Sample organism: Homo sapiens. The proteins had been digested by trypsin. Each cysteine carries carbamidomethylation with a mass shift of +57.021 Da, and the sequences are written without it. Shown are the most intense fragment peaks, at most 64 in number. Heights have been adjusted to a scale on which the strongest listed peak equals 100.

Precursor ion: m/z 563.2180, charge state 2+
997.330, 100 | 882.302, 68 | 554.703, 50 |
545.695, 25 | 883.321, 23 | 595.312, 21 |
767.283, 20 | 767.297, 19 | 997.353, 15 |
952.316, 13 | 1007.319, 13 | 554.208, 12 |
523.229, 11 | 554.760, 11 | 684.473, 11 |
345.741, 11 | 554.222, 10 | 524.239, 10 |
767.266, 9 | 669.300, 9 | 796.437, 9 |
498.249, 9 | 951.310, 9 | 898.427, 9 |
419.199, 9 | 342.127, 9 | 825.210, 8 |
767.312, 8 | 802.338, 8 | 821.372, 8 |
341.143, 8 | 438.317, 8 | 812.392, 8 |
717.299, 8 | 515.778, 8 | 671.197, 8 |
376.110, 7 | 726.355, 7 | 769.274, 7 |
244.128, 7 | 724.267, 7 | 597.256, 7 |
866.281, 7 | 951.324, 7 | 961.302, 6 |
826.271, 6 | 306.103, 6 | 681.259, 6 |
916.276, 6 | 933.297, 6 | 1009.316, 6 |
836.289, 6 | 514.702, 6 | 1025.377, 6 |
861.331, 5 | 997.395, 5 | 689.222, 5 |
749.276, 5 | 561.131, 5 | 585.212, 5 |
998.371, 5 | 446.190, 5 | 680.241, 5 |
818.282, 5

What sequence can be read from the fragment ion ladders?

At charge 2+, a precursor m/z of 563.2180 gives a neutral mass of 1124.421 Da.

y series, read from the C-terminus, starting from water plus a proton (19.018):
y ion 680.241: +661.223 = an unresolved gap
y ion 767.283: +87.042 = S
y ion 882.302: +115.019 = D
y ion 997.330: +115.028 = D
Gap between the last y ion and the whole peptide (MH+): 128.10 = K

b-ion series, N-terminus onward, starting at 1.007 (a proton):
b2 244.128: +243.121 = a gap, perhaps D + K, or G + W, or R + S
b4 446.190: +202.062 = a gap, perhaps A + M, or D + S
b5 689.222: +243.032 = Y(+79.97)
b6 836.289: +147.067 = F
b7 951.310: +115.021 = D
Remainder from the last b ion to MH+ minus water: 156.11 = R

The matched sequence, KDDSY(+79.97)FDR, has a theoretical mass of 1124.418 Da.

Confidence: confident
Identified fragments: {"y4": 680.241, "y5": 767.283, "y6": 882.302, "y7": 997.330, "b2": 244.128, "b4": 446.190, "b5": 689.222, "b6": 836.289, "b7": 951.310, "y3-H2O": 419.199, "y5-H2O": 749.276, "b3-H2O": 341.143, "b3-NH3": 342.127, "b5-H2O": 671.197, "b6-H2O": 818.282, "b7-H2O": 933.297, "p-H2O²⁺": 554.208, "p-NH3²⁺": 554.703}